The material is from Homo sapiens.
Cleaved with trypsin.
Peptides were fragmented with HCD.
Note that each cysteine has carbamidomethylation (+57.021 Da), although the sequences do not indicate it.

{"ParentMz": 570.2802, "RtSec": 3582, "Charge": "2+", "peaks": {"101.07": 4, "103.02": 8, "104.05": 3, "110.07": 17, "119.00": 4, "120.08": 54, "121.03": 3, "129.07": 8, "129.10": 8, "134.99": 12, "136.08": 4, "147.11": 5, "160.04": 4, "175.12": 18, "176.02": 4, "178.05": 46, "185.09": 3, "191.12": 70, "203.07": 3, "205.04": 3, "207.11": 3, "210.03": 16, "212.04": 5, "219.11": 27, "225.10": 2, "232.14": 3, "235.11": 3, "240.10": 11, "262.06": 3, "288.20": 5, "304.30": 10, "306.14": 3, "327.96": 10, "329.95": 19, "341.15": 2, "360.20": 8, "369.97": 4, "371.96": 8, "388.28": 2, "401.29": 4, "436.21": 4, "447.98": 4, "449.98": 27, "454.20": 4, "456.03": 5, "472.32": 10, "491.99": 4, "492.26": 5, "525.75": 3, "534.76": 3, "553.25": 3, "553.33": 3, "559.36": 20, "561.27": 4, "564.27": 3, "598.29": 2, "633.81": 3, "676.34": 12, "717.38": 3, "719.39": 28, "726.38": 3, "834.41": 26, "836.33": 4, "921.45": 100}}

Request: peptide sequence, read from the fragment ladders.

A precursor at m/z 570.2802 with charge 2+ means a neutral mass of 1138.546 Da.

Beginning at water plus a proton (19.018), read the y ions from the C-terminus:
y1 175.12: +156.10 = R
y2 288.20: +113.08 = L/I
y3 401.29: +113.09 = L/I
y4 472.32: +71.03 = A
y5 559.36: +87.04 = S
y6 719.39: +160.03 = C(+57.02)
y7 834.41: +115.02 = D
y8 921.45: +87.04 = S
Intact peptide (MH+) less the final y ion: 218.10 = a mass that would fit A + F

The b ions, taken from the N-terminus, build up from a proton (1.007):
b2 219.11: +218.10 = a mass that would fit A + F
b3 306.14: +87.03 = S

Reading, N- to C-terminus: [218.10 Da]SDCSALLR (unresolved stretches are given as masses). L is written for L/I.

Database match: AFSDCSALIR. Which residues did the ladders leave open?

- AF: calculated 218.106, observed 218.10
The whole peptide comes to 1138.544 Da, against 1138.546 measured.

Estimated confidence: secure
Peak labels: y8 = 921.45, a2 = 191.12, imm. F = 120.08, y6 = 719.39, b2 = 219.11, y7 = 834.41, y5 = 559.36, y1 = 175.12, y4 = 472.32, y6²⁺ = 360.20, y2 = 288.20, y3 = 401.29, p-H2O²⁺ = 561.27, y9²⁺ = 534.76, y9-H2O²⁺ = 525.75, b3 = 306.14, int(SD) = 203.07, int(FS-CO) = 207.11, int(FS) = 235.11